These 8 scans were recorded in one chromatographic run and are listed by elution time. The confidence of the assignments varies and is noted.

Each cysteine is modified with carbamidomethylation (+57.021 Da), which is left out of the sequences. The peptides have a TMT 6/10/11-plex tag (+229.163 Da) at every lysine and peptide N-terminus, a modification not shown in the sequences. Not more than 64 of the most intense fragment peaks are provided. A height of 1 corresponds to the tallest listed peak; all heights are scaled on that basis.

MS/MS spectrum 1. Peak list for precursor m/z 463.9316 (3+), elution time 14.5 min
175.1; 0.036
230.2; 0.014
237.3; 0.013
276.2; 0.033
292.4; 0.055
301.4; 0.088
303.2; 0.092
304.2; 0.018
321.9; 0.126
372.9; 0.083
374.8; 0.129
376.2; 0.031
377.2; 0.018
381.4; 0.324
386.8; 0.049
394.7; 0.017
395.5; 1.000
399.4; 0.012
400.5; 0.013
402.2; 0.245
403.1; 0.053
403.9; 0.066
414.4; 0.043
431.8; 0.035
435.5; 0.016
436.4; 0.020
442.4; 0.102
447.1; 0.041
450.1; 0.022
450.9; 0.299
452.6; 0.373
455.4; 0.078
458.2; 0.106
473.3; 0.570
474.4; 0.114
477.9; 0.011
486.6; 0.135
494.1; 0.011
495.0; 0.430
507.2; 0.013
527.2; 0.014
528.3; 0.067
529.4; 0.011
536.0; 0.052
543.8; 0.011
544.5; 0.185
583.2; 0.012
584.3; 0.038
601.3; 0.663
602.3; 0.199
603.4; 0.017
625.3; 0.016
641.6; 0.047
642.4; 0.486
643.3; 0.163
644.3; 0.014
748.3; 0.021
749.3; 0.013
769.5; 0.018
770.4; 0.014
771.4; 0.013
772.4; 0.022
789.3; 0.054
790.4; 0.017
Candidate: ALNNFQAVQR
Assignment confidence: 99%
Fragment annotation: y1 175.1, y2 303.2, y3 402.2, y4 473.3, y5 601.3, y5^2 301.4, y6 748.3, y6^2 374.8, y7^2 431.8, b2 414.4, b3 528.3, b4 642.4, b4^2 321.9, b5 789.3, b5^2 395.5, b7^2 495.0, b8^2 544.5, y5-NH3 584.3, b5-NH3 772.4, p-H2O^3 458.2, y3 13C 403.1, y4 13C 474.4, b3 13C 529.4, y5 13C 602.3, b4 13C 643.3, y6 13C 749.3, b5 13C 790.4

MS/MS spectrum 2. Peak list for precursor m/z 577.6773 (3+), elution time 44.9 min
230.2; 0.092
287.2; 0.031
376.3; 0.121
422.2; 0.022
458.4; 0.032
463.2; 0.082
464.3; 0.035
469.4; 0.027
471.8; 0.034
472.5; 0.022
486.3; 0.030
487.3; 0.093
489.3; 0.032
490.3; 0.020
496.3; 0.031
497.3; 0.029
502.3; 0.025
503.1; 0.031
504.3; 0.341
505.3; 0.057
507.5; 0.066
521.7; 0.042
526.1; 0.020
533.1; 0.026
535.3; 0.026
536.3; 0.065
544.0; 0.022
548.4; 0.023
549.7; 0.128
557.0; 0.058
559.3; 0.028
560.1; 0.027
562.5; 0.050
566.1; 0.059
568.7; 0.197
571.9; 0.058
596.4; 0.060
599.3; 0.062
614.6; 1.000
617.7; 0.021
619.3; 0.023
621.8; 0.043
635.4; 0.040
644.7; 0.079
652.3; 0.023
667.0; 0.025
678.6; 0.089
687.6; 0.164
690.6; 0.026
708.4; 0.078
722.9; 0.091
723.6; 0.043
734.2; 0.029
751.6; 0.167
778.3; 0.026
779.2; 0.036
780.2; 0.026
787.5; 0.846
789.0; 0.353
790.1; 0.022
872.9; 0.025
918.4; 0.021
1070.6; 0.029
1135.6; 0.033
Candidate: not identified

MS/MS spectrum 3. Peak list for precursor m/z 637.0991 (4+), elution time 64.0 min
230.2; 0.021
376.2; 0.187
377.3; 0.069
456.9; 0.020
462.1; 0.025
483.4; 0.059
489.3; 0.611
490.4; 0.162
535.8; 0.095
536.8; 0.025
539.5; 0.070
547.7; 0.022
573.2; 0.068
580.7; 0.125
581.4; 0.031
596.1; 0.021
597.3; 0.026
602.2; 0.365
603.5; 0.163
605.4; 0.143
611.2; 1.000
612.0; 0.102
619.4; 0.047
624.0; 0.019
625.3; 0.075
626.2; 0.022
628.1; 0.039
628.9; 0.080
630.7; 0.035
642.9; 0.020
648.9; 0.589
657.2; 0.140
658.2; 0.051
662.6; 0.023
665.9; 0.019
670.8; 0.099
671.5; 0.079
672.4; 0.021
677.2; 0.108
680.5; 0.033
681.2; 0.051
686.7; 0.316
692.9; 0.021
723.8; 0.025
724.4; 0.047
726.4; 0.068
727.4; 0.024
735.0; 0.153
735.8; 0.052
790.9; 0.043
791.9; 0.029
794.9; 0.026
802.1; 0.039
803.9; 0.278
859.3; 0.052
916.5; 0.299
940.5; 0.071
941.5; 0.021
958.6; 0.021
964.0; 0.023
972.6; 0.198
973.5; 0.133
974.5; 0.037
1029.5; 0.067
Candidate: QAGGNPWHQFVENNLILK with a sodium ion in place of a proton (+21.982 Da) (unlocalised)
Assignment confidence: 90%
Fragment annotation: y1 376.2, y2 489.3, y3 602.2, y9^2 670.8, y10^2 735.0, y11^2 803.9, b5 657.2, b7 940.5, b9^2 603.5, b10^2 677.2, b15^2 972.6, y2 13C 490.4, b5 13C 658.2, b7 13C 941.5

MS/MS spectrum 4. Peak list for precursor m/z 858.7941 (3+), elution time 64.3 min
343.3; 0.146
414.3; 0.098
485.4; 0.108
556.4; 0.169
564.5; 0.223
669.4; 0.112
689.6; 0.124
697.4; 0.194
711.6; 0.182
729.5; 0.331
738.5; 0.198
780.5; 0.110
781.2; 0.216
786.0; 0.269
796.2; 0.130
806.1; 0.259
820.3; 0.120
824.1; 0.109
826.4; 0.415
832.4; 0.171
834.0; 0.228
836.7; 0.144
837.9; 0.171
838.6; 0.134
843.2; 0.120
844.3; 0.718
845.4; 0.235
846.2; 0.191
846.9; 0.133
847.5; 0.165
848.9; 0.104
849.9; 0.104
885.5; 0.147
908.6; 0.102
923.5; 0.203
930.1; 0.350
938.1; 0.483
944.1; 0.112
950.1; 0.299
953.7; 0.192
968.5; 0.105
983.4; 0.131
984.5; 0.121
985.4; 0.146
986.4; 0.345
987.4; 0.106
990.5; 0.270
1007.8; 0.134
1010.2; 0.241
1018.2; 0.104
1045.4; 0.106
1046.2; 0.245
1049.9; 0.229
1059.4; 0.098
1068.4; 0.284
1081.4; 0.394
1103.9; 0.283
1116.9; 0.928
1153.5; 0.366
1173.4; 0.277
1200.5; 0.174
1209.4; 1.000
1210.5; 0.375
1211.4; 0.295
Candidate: no peptide assigned

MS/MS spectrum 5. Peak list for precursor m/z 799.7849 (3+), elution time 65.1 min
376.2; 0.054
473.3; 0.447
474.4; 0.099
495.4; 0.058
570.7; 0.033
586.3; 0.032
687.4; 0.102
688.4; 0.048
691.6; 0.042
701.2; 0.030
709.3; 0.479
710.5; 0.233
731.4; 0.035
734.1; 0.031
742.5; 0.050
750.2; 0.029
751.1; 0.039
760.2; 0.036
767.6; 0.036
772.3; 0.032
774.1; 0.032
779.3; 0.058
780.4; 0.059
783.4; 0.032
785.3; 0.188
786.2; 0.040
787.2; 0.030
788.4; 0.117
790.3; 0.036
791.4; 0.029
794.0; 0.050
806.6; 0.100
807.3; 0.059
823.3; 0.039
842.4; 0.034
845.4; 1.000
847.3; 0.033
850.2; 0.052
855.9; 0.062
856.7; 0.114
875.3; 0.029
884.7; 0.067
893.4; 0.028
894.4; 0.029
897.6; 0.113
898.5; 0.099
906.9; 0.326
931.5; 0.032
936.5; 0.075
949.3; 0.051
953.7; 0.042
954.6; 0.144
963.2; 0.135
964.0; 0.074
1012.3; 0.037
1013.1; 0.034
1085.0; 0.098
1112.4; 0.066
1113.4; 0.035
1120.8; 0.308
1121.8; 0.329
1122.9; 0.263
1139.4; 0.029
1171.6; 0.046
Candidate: no reliable match

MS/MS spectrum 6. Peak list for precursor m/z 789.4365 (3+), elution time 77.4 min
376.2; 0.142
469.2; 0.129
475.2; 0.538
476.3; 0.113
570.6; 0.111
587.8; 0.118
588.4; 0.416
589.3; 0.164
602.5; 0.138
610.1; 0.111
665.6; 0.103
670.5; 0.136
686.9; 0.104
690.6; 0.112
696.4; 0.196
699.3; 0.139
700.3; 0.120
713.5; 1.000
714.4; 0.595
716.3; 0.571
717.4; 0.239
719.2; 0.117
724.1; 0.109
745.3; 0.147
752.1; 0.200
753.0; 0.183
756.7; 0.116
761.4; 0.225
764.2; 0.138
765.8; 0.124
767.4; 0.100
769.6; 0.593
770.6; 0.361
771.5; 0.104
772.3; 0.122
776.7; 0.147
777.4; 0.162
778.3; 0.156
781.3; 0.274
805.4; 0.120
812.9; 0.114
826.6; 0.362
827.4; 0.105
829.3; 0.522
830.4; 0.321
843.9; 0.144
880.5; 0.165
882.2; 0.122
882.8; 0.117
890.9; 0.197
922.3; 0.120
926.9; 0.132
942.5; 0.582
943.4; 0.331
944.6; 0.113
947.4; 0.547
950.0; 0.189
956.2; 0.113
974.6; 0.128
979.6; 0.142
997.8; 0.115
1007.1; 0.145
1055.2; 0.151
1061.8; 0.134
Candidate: unassigned

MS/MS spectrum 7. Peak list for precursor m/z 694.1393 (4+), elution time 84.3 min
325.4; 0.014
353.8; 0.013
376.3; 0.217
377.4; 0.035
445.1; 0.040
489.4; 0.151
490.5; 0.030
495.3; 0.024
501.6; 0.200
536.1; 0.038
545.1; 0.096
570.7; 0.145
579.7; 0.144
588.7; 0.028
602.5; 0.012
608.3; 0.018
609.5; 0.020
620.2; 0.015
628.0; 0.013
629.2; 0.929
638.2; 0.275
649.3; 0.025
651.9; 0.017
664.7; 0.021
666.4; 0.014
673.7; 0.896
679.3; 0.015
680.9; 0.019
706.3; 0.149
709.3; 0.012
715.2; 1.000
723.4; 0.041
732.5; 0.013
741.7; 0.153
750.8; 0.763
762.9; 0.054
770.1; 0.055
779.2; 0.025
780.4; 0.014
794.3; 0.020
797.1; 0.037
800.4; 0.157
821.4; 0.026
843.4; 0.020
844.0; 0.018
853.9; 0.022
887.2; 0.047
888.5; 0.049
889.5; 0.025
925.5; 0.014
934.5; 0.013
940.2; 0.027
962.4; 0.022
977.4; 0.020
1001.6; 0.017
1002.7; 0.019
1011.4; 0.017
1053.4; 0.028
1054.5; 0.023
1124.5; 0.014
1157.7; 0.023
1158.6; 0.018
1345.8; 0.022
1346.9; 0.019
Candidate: LDLGIFISSVAPGGPADLDGCLK
Assignment confidence: 90%
Fragment annotation: y1 376.3, y2 489.4, y3 649.3, y4 706.3, y5 821.4, y9^2 609.5, y12^2 715.2, y14^2 800.4, y16^2 887.2, b6 888.5, b7^2 501.6, b8^2 545.1, b11 1345.8, b11^2 673.7, b14^2 779.2, b18^2 977.4, b9-H2O 1157.7, b14-H2O^2 770.1, y10^2 or b10^2 638.2, b13^2 or y13^2 750.8, y1 13C 377.4, y2 13C 490.5, b6 13C 889.5, b9-H2O 13C 1158.6, b11 13C 1346.9

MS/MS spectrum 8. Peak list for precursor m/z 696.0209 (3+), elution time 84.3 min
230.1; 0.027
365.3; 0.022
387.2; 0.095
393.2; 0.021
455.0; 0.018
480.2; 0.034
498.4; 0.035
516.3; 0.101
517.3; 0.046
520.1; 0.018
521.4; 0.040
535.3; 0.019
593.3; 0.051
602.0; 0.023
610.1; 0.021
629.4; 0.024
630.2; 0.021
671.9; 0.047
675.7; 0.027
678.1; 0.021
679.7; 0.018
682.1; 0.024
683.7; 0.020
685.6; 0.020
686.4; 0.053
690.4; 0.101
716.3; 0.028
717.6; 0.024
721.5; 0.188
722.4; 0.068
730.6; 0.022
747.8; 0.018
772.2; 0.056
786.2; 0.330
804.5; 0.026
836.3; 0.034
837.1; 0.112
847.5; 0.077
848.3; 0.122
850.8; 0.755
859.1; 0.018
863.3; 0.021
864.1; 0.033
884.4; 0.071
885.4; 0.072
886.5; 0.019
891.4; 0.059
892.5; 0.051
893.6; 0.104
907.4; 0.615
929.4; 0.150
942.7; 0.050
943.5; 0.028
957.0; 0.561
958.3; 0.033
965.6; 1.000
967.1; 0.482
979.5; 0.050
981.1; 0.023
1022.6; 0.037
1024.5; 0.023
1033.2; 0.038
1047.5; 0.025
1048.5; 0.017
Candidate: YSLQYYMGLAEELVR with a sodium ion in place of a proton (+21.982 Da); the site is not settled
Assignment confidence: 40%
Fragment annotation: y3 387.2, y4 516.3, y14^2 847.5, b1 393.2, b2 480.2, b3 593.3, b4 721.5, b5 884.4, b6 1047.5, b11^2 786.2, b12^2 850.8, b13^2 907.4, y8-NH3 891.4, a1 365.3, p-H2O^3 690.4, y4 13C 517.3, b4 13C 722.4, b6 13C 1048.5

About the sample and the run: The sample material stems from Homo sapiens. Experimental condition: material: cells (streptavidin-enriched proximity-labeled proteins); genotype: doxycycline-inducible AT1R-APEX overexpression; extract: biotin-streptavidin enrichment; method: TMT multiplexed labeling, Orbitrap. Enzyme: trypsin. Ions fragmented via CID. Fragment m/z values are accurate only to about 0.5.